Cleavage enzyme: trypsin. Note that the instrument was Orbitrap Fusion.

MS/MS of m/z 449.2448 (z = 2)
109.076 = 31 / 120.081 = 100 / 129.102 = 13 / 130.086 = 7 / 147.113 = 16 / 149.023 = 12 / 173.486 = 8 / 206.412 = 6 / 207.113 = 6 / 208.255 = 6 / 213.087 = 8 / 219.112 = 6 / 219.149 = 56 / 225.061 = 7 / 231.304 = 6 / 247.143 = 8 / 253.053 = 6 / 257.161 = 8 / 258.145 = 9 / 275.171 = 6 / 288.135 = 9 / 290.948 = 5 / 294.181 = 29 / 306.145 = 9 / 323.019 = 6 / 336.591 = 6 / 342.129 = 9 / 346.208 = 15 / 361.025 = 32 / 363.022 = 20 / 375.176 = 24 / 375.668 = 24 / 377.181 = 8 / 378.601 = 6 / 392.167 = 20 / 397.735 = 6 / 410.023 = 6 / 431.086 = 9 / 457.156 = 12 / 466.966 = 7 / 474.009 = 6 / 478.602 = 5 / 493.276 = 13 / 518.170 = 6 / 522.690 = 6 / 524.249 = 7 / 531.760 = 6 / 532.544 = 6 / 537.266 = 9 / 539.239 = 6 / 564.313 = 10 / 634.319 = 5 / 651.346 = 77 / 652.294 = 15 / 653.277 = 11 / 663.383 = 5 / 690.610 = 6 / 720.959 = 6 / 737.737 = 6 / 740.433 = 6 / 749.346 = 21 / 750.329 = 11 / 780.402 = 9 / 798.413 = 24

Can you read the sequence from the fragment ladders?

Given a precursor m/z of 449.2448 and a charge of 2+, the neutral mass equals 896.475 Da.

Beginning at water plus a proton (19.018), read the y ions from the C-terminus:
y1 147.113: +128.095 = K
y2 275.171: +128.058 = Q
y3 346.208: +71.037 = A
y4 493.276: +147.068 = F
y5 564.313: +71.037 = A
y6 651.346: +87.033 = S
y7 798.413: +147.067 = F
Whole peptide (MH+) minus the last y ion: 99.07 = V

The match is the peptide VFSAFAQK. Its calculated mass is 896.476 Da.

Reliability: 0.99
Assigned peaks:
120.081 immonium F
651.346 y6
219.149 a2
798.413 y7
147.113 y1
346.208 y3
129.102 y1-H2O
493.276 y4
564.313 y5
258.145 y2-NH3
780.402 y7-H2O
288.135 internal FSA-H2O
306.145 internal FSA
377.181 internal SAFA
247.143 b2
257.161 y2-H2O
130.086 y1-NH3
219.112 internal AF
275.171 y2
634.319 y6-NH3